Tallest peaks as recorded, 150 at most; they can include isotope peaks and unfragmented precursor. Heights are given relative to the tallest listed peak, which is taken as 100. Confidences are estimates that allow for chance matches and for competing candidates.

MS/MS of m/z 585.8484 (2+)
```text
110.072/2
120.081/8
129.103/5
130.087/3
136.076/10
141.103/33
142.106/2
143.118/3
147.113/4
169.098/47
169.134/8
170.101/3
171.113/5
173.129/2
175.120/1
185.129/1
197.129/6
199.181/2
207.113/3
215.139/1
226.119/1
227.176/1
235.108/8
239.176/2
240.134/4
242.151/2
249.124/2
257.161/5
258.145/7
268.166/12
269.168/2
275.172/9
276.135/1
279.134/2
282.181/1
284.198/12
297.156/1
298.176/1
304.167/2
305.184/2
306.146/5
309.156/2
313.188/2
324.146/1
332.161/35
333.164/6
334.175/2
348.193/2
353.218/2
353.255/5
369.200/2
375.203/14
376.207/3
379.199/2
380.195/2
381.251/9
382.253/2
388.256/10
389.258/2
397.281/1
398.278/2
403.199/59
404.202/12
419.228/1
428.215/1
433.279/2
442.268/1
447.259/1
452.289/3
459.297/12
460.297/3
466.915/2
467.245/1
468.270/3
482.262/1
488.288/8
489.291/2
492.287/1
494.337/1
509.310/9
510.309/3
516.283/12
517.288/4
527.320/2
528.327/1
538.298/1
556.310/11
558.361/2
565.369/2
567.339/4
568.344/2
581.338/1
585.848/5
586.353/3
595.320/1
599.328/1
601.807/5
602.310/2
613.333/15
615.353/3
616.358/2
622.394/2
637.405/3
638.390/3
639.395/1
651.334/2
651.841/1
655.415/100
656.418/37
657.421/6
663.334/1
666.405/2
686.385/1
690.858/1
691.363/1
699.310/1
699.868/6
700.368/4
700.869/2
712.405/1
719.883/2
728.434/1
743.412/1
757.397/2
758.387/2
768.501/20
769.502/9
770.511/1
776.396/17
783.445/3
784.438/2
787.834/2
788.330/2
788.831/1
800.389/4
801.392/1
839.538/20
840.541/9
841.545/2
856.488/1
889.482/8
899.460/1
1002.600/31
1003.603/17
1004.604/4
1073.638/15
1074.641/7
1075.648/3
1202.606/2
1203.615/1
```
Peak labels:
147.113  y1
275.172  y2
388.256  y3
459.297  y4
558.361  y5
655.415  y6
768.501  y7
839.538  y8
1002.600  y9
1073.638  y10
169.098  b2
332.161  b3
403.199  b4
516.283  b5
613.333  b6
712.405  b7
783.445  b8
129.103  y1-H2O
130.087  y1-NH3
257.161  y2-H2O
258.145  y2-NH3
442.268  y4-NH3
638.390  y6-NH3
595.320  b6-H2O
141.103  a2
304.167  a3
375.203  a4
488.288  a5
585.848  precursor^2
143.118  int. VA-CO
169.134  int. PV-CO
171.113  int. VA
185.129  int. AI
197.129  int. PV
207.113  int. AY-CO
235.108  int. AY
242.151  int. LQ
268.166  int. PVA
282.181  int. AIP
284.198  int. VAL
306.146  int. AYA
313.188  int. ALQ
348.193  int. YAI
381.251  int. AIPV
419.228  int. AYAI
509.310  int. PVALQ
136.076  imm(Y)
142.106  a2 iso1
170.101  b2 iso1
269.168  int. PVA iso1
333.164  b3 iso1
376.207  a4 iso1
382.253  int. AIPV iso1
389.258  y3 iso1
404.202  b4 iso1
460.297  y4 iso1
489.291  a5 iso1
510.309  int. PVALQ iso1
517.288  b5 iso1
586.353  precursor^2 iso1
639.395  y6-NH3 iso1
656.418  y6 iso1
657.421  y6 iso2
769.502  y7 iso1
770.511  y7 iso2
840.541  y8 iso1
841.545  y8 iso2
1003.603  y9 iso1
1004.604  y9 iso2
1074.641  y10 iso1
1075.648  y10 iso2
First choice: PAYAIPVALQK - firm
PTMs: none
Elemental formula: C56H91N13O14
Precursor mass error: +1.2 ppm
Explained intensity: 79%
Species: Homo sapiens

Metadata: This one is from Homo sapiens. The fragmentation method was HCD.